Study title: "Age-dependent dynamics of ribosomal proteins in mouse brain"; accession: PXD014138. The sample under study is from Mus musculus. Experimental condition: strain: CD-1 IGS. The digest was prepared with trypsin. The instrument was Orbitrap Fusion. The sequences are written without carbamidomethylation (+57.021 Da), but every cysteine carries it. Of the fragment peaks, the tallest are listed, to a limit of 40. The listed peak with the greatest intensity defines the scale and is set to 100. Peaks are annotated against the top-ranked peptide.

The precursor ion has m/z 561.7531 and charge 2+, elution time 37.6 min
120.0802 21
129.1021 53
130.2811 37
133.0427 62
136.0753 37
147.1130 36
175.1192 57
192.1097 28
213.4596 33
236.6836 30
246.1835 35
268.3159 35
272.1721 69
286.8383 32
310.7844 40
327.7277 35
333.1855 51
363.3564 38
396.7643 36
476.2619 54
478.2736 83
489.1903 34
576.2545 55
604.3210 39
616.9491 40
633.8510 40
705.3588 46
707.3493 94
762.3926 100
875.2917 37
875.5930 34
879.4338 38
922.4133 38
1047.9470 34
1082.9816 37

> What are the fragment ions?
175.1192 [y1], 272.1721 [y2], 476.2619 [y4], 604.3210 [y5], 762.3926 [y7], 922.4133 [y8], 120.0802 [imm F], 133.0427 [imm C(cam)]

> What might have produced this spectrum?
* EACGTQGFPR (0.99)

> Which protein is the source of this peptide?
Glutamate receptor ionotropic, NMDA 2C (Grin2c, Q01098), residues 1216 to 1225.